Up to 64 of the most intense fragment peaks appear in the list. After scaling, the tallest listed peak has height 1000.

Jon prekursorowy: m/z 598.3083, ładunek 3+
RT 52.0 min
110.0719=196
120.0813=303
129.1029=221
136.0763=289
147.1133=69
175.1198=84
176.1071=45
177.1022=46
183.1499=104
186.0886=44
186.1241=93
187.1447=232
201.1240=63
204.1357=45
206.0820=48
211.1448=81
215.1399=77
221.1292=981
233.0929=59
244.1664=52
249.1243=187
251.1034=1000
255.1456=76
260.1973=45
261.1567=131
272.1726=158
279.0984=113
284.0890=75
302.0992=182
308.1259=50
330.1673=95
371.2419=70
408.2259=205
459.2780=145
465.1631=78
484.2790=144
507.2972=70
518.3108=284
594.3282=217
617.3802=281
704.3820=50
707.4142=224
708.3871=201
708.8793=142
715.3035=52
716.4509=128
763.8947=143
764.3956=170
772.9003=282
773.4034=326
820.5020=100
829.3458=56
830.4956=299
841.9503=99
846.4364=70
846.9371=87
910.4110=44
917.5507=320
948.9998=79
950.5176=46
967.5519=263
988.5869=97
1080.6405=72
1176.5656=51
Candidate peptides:
1. TFED(+57.02)YLHNVVFVPR - 65%
2. TFE(+57.02)DYLHNVVFVPR - 10%
What each peak is for the leading candidate: 110.0719 [imm(H)], 120.0813 [imm(F)], 136.0763 [imm(Y)], 175.1198 [y1], 186.1241 [y3++], 221.1292 [a2], 249.1243 [b2], 255.1456 [y2-NH3], 272.1726 [y2], 284.0890 [int. ED(+57.02)-H2O], 302.0992 [int. ED(+57.02)], 371.2419 [y3], 465.1631 [int. ED(+57.02)Y], 484.2790 [y8++], 518.3108 [y4], 617.3802 [y5], 716.4509 [y6], 763.8947 [y12-H2O++], 764.3956 [y12-H2O++ M+1], 772.9003 [y12++], 773.4034 [y12++ M+1], 830.4956 [y7], 846.4364 [y13++], 846.9371 [y13++ M+1], 950.5176 [y8-NH3], 967.5519 [y8], 1080.6405 [y9]

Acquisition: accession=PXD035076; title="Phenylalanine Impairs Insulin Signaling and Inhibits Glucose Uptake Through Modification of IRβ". This sample is of Homo sapiens origin. The sample: strain: HepG2; material: cells; genotype: ectopic expression of FLAG-tagged insulin receptor; extract: anti-FLAG immunoprecipitation of insulin receptor, on-bead trypsin digest. Peptides were generated by digestion with trypsin. The fragmentation method was HCD, and the measurements were made on Orbitrap Fusion Lumos.